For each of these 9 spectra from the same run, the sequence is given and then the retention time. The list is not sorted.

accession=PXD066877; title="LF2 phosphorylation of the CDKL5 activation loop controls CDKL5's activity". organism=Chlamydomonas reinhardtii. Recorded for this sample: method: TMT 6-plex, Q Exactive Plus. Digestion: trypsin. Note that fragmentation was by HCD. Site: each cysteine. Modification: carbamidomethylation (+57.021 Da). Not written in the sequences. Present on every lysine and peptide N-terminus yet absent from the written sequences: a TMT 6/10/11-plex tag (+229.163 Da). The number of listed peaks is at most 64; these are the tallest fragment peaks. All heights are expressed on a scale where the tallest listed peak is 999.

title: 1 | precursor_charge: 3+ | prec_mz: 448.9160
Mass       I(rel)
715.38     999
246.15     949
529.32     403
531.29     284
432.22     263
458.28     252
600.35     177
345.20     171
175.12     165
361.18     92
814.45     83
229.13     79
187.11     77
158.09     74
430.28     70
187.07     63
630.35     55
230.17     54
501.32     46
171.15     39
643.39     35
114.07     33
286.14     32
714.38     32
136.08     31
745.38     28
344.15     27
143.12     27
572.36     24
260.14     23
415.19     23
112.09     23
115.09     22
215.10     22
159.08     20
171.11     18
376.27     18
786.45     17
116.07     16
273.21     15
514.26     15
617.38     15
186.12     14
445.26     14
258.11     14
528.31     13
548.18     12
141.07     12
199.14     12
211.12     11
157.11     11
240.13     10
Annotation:
175.12  y1 +R
246.15  y2 +A
361.18  y3 +D
432.22  y4 +A
531.29  y5 +V
630.35  y6 +V
745.38  y7 +D
345.20  b1 +D
458.28  b2 +L
529.32  b3 +A
600.35  b4 +A
715.38  b5 +D
814.45  b6 +V
157.11  y1-H2O
158.09  y1-NH3
229.13  y2-NH3
344.15  y3-NH3
415.19  y4-NH3
514.26  y5-NH3
430.28  a2
501.32  a3
572.36  a4
786.45  a6
143.12  int VA-CO
159.08  int AD-CO
171.11  int VA
171.15  int VV-CO
187.07  int AD
187.11  int DV-CO
199.14  int VV
215.10  int DV
258.11  int AAD
286.14  int ADV
112.09  imm. R-NH3
230.17  tag ion
Assignment: DLAADVVADAR
Est. probability: 99%
Not ruled out: none close
RT: 229.1 min

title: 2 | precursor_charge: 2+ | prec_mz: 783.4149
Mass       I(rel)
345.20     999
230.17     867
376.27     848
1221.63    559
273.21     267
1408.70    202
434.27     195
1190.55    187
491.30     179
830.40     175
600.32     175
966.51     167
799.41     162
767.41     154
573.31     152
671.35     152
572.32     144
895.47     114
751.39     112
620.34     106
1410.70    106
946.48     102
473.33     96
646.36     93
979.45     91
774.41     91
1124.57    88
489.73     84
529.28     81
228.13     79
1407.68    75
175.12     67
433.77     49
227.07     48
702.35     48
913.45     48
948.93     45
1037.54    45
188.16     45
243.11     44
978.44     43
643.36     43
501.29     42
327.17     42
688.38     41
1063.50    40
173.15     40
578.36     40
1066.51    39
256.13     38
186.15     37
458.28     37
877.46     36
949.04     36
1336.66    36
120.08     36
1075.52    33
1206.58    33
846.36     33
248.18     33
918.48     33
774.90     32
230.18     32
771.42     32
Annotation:
376.27  y1 +K
491.30  y2 +D
620.34  y3 +E
767.41  y4 +F
895.47  y5 +Q
966.51  y6 +A
1037.54  y7 +A
1124.57  y8 +S
1221.63  y9 +P
345.20  b1 +D
529.28  b3 +PS
600.32  b4 +A
671.35  b5 +A
799.41  b6 +Q
946.48  b7 +F
1075.52  b8 +E
1190.55  b9 +D
877.46  y5-H2O
501.29  a3
572.32  a4
643.36  a5
771.42  a6
918.48  a7
774.41  prec-H2O 2+
774.90  prec-NH3 2+
256.13  int PSA
327.17  int PSAA
120.08  imm. F
230.17  tag ion
Assignment: DPSAAQFEDK
Est. probability: 99%
Not ruled out: none close
RT: 218.6 min

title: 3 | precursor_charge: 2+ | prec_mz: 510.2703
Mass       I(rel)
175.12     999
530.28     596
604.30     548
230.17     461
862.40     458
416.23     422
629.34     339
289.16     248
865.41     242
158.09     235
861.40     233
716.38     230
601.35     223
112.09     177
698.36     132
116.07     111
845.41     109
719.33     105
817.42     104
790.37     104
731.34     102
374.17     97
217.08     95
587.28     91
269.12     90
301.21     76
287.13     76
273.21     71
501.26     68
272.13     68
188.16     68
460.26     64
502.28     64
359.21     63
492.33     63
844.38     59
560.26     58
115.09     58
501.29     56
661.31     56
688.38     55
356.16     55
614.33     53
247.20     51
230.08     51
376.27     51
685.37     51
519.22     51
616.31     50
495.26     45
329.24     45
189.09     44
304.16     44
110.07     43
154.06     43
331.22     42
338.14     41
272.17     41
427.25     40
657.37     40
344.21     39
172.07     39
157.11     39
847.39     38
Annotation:
175.12  y1 +R
304.16  y2 +E
604.30  y5 +NVS
719.33  y6 +D
301.21  b1 +A
416.23  b2 +D
530.28  b3 +N
629.34  b4 +V
716.38  b5 +S
845.41  b6 +E
157.11  y1-H2O
158.09  y1-NH3
287.13  y2-NH3
374.17  y3-NH3
587.28  y5-NH3
698.36  b5-H2O
273.21  a1
502.28  a3
601.35  a4
688.38  a5
817.42  a6
501.26  prec-H2O 2+
189.09  int SE-CO
217.08  int SE
230.08  int DN
112.09  imm. R-NH3
230.17  tag ion
Assignment: ADNVSER
Est. probability: 99%
Not ruled out: none close
RT: 89.8 min

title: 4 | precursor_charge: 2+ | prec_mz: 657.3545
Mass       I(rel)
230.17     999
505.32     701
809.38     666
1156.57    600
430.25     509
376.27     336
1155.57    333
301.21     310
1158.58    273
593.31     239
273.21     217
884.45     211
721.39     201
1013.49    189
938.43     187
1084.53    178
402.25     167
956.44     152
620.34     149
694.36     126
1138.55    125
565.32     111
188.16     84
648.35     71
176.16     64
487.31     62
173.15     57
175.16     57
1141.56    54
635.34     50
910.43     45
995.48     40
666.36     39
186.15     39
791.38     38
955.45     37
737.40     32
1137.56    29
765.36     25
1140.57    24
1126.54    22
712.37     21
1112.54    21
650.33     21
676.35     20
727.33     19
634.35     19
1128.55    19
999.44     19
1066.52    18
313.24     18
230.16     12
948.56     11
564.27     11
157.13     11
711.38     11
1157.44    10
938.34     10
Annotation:
376.27  y1 +K
505.32  y2 +E
620.34  y3 +D
721.39  y4 +T
884.45  y5 +Y
1013.49  y6 +E
301.21  b1 +A
430.25  b2 +E
593.31  b3 +Y
694.36  b4 +T
809.38  b5 +D
938.43  b6 +E
487.31  y2-H2O
995.48  y6-H2O
676.35  b4-H2O
791.38  b5-H2O
273.21  a1
402.25  a2
565.32  a3
666.36  a4
910.43  a6
648.35  prec-H2O 2+
230.17  tag ion
Assignment: AEYTDEK
Est. probability: 99%
Not ruled out: none close
RT: 165.1 min

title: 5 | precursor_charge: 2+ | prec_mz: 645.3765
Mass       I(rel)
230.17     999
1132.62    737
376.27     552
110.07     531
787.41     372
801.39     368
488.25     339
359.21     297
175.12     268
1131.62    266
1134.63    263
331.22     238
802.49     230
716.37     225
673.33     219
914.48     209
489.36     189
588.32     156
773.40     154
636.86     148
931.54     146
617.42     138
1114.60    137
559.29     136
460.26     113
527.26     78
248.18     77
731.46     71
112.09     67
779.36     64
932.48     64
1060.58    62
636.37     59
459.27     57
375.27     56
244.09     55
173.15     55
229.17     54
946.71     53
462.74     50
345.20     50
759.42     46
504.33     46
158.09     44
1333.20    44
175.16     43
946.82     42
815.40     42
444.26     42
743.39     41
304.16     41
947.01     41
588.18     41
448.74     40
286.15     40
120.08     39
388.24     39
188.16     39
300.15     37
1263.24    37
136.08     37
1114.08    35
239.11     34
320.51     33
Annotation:
376.27  y1 +K
489.36  y2 +L
617.42  y3 +Q
731.46  y4 +N
802.49  y5 +A
931.54  y6 +E
359.21  b1 +E
488.25  b2 +E
559.29  b3 +A
673.33  b4 +N
801.39  b5 +Q
914.48  b6 +L
331.22  a1
460.26  a2
773.40  a5
636.37  prec-H2O 2+
636.86  prec-NH3 2+
230.17  tag ion
Assignment: EEANQLK
Est. probability: 99%
Not ruled out: none close
RT: 165.4 min

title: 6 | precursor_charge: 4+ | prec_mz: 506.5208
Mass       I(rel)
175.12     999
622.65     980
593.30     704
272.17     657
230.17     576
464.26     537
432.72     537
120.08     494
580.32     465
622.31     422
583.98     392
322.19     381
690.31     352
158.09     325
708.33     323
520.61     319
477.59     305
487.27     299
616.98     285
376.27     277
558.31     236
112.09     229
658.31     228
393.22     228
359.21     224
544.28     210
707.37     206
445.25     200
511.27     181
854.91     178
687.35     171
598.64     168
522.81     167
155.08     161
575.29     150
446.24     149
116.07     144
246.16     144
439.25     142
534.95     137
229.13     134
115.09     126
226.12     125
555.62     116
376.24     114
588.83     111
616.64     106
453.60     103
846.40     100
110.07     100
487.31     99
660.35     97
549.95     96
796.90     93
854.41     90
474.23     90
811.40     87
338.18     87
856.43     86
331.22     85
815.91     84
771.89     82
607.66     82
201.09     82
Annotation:
175.12  y1 +R
246.16  y2 +A
393.22  y3 +F
464.26  y4 +A
593.30  y5 +E
708.33  y6 +D
432.72  y7 2+ +R
446.24  y9 3+ +KD
555.62  y12 3+ +QAE
359.21  b1 +E
487.27  b2 +Q
558.31  b3 +A
687.35  b4 +E
522.81  b5 2+ +K
580.32  b6 2+ +D
439.25  b7 3+ +R
477.59  b8 3+ +D
520.61  b9 3+ +E
544.28  b10 3+ +A
158.09  y1-NH3
229.13  y2-NH3
575.29  y5-H2O
690.31  y6-H2O
660.35  y9-NH3 2+
707.37  b8-NH3 2+
771.89  b9-NH3 2+
331.22  a1
201.09  int AE
487.31  int EK
112.09  imm. R-NH3
120.08  imm. F
230.17  tag ion
Assignment: EQAEKDRDEAFAR
Est. probability: 99%
Not ruled out: none close
RT: 157.2 min

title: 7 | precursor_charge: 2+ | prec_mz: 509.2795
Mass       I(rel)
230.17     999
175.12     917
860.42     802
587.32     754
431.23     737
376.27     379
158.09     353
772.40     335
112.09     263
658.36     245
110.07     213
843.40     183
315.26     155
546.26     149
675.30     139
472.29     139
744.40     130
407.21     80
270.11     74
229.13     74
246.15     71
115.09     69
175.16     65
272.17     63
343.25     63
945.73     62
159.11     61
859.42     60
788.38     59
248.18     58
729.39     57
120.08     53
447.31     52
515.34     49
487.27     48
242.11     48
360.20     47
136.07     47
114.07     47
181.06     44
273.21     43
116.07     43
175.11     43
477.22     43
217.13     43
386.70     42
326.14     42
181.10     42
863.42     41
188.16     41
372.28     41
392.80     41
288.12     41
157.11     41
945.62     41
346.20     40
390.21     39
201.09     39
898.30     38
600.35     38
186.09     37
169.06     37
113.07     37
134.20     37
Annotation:
175.12  y1 +R
246.15  y2 +A
360.20  y3 +N
431.23  y4 +A
546.26  y5 +D
675.30  y6 +E
343.25  b1 +I
472.29  b2 +E
587.32  b3 +D
658.36  b4 +A
772.40  b5 +N
157.11  y1-H2O
158.09  y1-NH3
229.13  y2-NH3
315.26  a1
744.40  a5
186.09  int AN
112.09  imm. R-NH3
230.17  tag ion
Assignment: IEDANAR
Est. probability: 99%
Not ruled out: none close
RT: 123.4 min

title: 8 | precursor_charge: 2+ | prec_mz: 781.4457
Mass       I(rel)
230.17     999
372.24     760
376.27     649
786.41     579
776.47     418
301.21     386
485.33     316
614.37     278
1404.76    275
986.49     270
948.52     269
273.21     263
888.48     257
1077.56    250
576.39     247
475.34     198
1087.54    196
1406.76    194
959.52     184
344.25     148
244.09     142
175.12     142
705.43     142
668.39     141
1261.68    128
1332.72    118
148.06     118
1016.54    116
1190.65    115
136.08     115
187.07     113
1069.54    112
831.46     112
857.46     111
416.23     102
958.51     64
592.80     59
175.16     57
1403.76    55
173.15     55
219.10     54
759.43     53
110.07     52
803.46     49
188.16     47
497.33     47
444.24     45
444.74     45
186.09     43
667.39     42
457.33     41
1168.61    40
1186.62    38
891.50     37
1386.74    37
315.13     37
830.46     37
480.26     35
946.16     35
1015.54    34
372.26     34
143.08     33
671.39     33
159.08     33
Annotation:
376.27  y1 +K
475.34  y2 +V
576.39  y3 +T
705.43  y4 +E
776.47  y5 +A
891.50  y6 +D
948.52  y7 +G
1077.56  y8 +E
1190.65  y9 +I
1261.68  y10 +A
301.21  b1 +A
372.24  b2 +A
485.33  b3 +I
614.37  b4 +E
671.39  b5 +G
786.41  b6 +D
857.46  b7 +A
986.49  b8 +E
1087.54  b9 +T
1186.62  b10 +V
1069.54  b9-H2O
1168.61  b10-H2O
273.21  a1
344.25  a2
457.33  a3
159.08  int EG-CO
187.07  int EG
244.09  int GDA
230.17  tag ion
Assignment: AAIEGDAETVK
Est. probability: 99%
Not ruled out: none close
RT: 210.9 min

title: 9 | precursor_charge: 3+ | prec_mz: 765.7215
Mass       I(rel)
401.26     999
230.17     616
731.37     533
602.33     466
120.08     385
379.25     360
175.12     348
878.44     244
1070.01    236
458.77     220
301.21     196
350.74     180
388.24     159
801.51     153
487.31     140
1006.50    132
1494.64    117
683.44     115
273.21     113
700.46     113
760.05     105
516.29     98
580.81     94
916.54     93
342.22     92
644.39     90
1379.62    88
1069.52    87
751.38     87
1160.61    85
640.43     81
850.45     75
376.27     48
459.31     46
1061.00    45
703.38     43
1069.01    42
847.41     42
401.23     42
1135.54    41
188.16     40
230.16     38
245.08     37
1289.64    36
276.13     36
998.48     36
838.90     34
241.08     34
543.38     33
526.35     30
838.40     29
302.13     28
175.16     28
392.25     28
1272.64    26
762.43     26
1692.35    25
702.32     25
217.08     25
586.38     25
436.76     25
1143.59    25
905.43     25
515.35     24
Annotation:
175.12  y1 +R
700.46  y4 +PAK
350.74  y4 2+
801.51  y5 +T
401.26  y5 2+
916.54  y6 +D
458.77  y6 2+
516.29  y7 2+ +D
1160.61  y8 +E
580.81  y8 2+
1289.64  y9 +E
847.41  y12 2+ +EFQ
301.21  b1 +A
388.24  b2 +S
487.31  b3 +V
602.33  b4 +D
731.37  b5 +E
878.44  b6 +F
1006.50  b7 +Q
1135.54  b8 +E
1379.62  b10 +ED
1494.64  b11 +D
515.35  y2-NH3
586.38  y3-NH3
683.44  y4-NH3
342.22  y4-NH3 2+
392.25  y5-H2O 2+
1143.59  y8-NH3
838.40  y12-H2O 2+
838.90  y12-NH3 2+
273.21  a1
459.31  a3
703.38  a5
850.45  a6
760.05  prec-NH3 3+
217.08  int DT
245.08  int DE
276.13  int FQ
302.13  int SVD
526.35  int PAK
120.08  imm. F
230.17  tag ion
Assignment: ASVDEFQEEDDTPAKR
Est. probability: 99%
Not ruled out: none close
RT: 213.6 min